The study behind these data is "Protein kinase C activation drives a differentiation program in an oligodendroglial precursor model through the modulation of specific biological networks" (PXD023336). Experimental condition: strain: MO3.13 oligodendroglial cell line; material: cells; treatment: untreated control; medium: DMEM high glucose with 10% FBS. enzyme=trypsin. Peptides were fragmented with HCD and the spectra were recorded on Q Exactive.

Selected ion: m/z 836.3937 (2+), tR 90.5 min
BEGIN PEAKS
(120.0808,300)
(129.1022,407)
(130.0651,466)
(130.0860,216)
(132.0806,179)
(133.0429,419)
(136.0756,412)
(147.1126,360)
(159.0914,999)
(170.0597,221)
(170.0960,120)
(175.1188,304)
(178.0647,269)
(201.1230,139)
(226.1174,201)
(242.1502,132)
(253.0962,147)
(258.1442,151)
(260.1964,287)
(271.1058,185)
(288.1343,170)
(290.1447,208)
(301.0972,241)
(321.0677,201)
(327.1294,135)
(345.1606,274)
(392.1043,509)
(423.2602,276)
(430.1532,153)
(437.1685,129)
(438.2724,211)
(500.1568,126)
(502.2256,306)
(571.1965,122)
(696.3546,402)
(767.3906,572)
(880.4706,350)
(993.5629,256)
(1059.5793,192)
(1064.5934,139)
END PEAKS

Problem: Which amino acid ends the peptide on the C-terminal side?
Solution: K = lysine.

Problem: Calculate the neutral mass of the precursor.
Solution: 1670.773 Da, i.e. (m/z − 1.00728) × 2.

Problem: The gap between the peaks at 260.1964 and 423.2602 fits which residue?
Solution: Delta = 163.0638; match: tyrosine (Y) (residue mass 163.0633).

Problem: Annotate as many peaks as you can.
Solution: y1 +K = 147.1126; y2 +L = 260.1964; y3 +Y = 423.2602; y6 +GSE = 696.3546; y7 +A = 767.3906; y8 +L = 880.4706; y9 +L = 993.5629; y10 +A = 1064.5934; b2 +WT = 288.1343; y1-18 = 129.1022; y1-17 = 130.0860; b3-18 = 430.1532; internal LAG = 242.1502; internal C(cam)C(cam) = 321.0677; internal C(cam)AL = 345.1606; internal C(cam)C(cam)A = 392.1043; internal GSEY = 437.1685; immonium C(cam) = 133.0429; immonium Y = 136.0756; immonium W = 159.0914

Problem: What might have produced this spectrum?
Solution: WTC(cam)C(cam)ALLAGSEYLK, high

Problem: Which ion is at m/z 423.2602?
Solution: For m/z 423.2602, the assignment is y3: the last 3 residues (YLK), charge 1+.